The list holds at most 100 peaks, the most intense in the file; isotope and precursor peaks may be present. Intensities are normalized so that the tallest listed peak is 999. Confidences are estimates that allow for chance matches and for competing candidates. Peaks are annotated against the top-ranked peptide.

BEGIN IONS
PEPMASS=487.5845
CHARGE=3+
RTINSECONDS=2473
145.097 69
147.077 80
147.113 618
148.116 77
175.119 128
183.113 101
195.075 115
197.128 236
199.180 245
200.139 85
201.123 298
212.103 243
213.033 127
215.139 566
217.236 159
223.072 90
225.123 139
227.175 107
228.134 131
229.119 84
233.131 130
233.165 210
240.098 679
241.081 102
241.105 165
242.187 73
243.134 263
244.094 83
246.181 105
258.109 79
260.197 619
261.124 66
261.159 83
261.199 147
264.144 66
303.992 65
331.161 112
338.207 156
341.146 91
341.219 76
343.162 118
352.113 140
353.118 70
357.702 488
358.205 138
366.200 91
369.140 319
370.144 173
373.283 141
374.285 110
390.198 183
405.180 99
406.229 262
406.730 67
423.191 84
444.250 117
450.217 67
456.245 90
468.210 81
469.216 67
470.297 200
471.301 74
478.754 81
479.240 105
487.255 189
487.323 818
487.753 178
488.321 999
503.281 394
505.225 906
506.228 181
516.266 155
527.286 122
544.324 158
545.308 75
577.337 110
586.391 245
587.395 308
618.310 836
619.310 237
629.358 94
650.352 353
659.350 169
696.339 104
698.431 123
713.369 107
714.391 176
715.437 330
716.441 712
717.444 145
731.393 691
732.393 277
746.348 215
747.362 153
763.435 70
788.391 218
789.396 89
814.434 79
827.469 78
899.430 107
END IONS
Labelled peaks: 147.113 (y1+), 260.197 (y2+), 544.324 (y4+), 659.350 (y5+), 788.391 (y6+), 331.161 (b3+), 444.250 (b4+), 242.187 (y2-H2O+), 899.430 (y7-NH3+), 527.286 (b5-H2O+), 264.144 (b5-H2O++), 148.116 (y1+ M+1), 261.199 (y2+ M+1), 789.396 (y6+ M+1)
Proposed peptides:
  KSDLTQEDFHLK (fairly high)
Intensity explained: 13% | Backbone bonds with an ion: 7 of 11 | Organism: Bos taurus | Neutral mass: 1459.732 Da | Residues whose order the peaks leave open: K1-D3, T5-Q6, F9-H10

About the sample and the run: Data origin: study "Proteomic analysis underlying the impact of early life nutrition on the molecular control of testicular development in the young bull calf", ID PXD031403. The sample comes from Bos taurus. The sample: material: testes parenchyma. The proteins underwent trypsin digestion. Spectra from Q Exactive, fragmentation method HCD.